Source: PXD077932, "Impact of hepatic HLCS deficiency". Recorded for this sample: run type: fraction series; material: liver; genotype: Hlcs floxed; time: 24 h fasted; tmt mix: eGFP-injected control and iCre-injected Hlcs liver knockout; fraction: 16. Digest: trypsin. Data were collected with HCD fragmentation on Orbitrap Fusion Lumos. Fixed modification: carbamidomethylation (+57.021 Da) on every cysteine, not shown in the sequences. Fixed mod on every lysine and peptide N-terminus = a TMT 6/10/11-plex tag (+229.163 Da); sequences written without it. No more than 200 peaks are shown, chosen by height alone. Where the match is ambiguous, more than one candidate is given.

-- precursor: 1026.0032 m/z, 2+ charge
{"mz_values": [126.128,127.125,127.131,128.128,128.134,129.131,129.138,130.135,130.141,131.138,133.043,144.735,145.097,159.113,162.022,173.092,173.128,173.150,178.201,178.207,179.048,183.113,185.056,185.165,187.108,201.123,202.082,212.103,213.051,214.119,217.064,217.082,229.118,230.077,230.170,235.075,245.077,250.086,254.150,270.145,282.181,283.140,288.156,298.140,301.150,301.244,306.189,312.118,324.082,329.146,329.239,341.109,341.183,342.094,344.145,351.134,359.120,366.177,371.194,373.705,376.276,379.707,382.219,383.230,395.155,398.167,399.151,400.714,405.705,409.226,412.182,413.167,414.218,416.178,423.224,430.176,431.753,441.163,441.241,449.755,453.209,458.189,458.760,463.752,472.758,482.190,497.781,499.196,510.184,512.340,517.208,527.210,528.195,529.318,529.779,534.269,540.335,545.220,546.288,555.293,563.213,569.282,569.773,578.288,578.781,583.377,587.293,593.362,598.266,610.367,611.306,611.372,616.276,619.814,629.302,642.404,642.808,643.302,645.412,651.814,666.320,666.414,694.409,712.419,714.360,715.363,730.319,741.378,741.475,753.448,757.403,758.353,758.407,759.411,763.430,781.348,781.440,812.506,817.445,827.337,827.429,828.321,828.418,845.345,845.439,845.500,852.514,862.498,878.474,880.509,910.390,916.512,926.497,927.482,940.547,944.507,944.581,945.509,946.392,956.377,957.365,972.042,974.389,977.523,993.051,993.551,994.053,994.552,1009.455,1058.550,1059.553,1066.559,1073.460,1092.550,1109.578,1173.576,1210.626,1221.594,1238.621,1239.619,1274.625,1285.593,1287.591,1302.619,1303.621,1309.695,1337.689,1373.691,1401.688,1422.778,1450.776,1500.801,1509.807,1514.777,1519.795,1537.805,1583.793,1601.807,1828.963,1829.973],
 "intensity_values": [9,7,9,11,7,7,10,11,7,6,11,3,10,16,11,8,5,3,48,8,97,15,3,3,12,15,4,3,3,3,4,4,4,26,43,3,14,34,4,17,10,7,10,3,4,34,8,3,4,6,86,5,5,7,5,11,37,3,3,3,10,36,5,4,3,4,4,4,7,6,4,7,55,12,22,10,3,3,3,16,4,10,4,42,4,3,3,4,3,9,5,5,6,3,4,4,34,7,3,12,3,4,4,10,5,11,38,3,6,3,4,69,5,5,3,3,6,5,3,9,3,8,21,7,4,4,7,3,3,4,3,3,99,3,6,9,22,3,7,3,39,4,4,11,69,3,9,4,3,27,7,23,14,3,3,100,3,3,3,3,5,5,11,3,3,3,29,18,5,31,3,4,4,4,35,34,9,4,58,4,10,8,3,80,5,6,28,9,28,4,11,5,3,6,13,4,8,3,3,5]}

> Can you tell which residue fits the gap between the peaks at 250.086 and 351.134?
Here the gap is 101.048, a match for threonine (T) with its residue mass of 101.048.

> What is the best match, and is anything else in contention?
{"VPNAM[+15.9949]SVNDEVLSVTAC": "99%"}

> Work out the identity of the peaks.
126.128 → reporter ion
127.125 → reporter ion
127.131 → reporter ion
128.128 → reporter ion
128.134 → reporter ion
129.131 → reporter ion
129.138 → reporter ion
130.135 → reporter ion
130.141 → reporter ion
131.138 → reporter ion
133.043 → imm C(cam)
145.097 → TA-CO internal
159.113 → SV-CO internal
173.092 → TA internal
173.128 → LS-CO internal
179.048 → y1
183.113 → LS-H2O internal
187.108 → SV internal
201.123 → LS internal
202.082 → ND-CO internal
212.103 → PN internal
214.119 → VN internal
217.064 → M[+15.9949]S-H2O internal
217.082 → DE-CO internal
229.118 → EV internal
230.077 → ND internal
230.170 → intact tag
235.075 → M[+15.9949]S internal
245.077 → DE internal
250.086 → y2
270.145 → SVT-H2O internal
283.140 → PNA internal
288.156 → SVT internal
301.150 → SVN internal
301.244 → a1
329.146 → VND internal
329.239 → b1
341.109 → NDE-H2O internal
344.145 → DEV internal
351.134 → y3
359.120 → NDE internal
416.178 → SVND internal
430.176 → PNAM[+15.9949] internal
458.189 → VNDE internal
512.340 → a3
517.208 → PNAM[+15.9949]S internal
540.335 → b3
583.377 → a4
593.362 → b4-H2O
611.372 → b4
616.276 → PNAM[+15.9949]SV internal
694.409 → b5-CH4SO
741.378 → b5-NH3
758.407 → b5
759.411 → b5+i
781.440 → b6-CH4SO
817.445 → a6
827.429 → b6-H2O
828.418 → b6-NH3
845.439 → b6
880.509 → b7-CH4SO
916.512 → a7
926.497 → b7-H2O
927.482 → b7-NH3
944.507 → b7
945.509 → b7+i
994.552 → b8-CH4SO
1058.550 → b8
1059.553 → b8+i
1109.578 → b9-CH4SO
1173.576 → b9
1238.621 → b10-CH4SO
1239.619 → b10-CH4SO+i
1274.625 → a10
1285.593 → b10-NH3
1302.619 → b10
1303.621 → b10+i
1337.689 → b11-CH4SO
1373.691 → a11
1401.688 → b11
1450.776 → b12-CH4SO
1514.777 → b12
1537.805 → b13-CH4SO
1583.793 → b13-H2O
1601.807 → b13

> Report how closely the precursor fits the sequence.
+0.2 ppm, based on a calculated m/z of 1026.0030.

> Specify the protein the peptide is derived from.
Murinoglobulin-1 (Mug1, P28665), residues 235 to 251.